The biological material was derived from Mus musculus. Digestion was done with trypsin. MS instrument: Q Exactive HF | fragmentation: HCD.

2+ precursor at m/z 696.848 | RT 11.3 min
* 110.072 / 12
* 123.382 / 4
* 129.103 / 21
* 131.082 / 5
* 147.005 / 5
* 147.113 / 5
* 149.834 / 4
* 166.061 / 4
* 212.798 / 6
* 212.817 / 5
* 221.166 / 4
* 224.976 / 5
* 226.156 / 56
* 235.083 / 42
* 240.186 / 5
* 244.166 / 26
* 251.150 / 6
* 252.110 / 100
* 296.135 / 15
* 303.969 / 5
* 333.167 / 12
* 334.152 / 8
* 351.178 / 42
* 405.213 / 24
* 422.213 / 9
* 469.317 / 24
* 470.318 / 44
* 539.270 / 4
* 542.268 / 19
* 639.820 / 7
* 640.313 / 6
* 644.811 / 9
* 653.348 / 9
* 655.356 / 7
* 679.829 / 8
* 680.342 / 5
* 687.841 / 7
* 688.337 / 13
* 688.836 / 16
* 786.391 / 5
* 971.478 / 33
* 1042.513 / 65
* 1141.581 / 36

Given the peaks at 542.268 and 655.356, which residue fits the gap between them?
The distance between the peaks is 113.088, which fits the residue mass of leucine or isoleucine (L/I), 113.084.

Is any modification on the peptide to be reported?
No, there is none to report.

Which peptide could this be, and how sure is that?
1. NHVAGQMLHGGGSK: 0.90

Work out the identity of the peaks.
[(110.072, "imm(H)"), (129.103, "y1-H2O"), (147.113, "y1"), (235.083, "b2-NH3"), (251.150, "int. LH"), (252.110, "b2"), (333.167, "b3-H2O"), (334.152, "b3-NH3"), (351.178, "b3"), (405.213, "y5"), (422.213, "b4"), (542.268, "y6"), (639.820, "y13^2+"), (655.356, "y7"), (687.841, "precursor-H2O^2+"), (688.337, "precursor-NH3^2+"), (688.836, "precursor-NH3^2+ iso1"), (786.391, "y8"), (971.478, "y10"), (1042.513, "y11"), (1141.581, "y12")]

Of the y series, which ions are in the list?
y1, y5, y6, y7, y8, y10, y11, y12 and y13.

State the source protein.
Carnitine O-acetyltransferase (Crat, P47934), residues 302 to 315.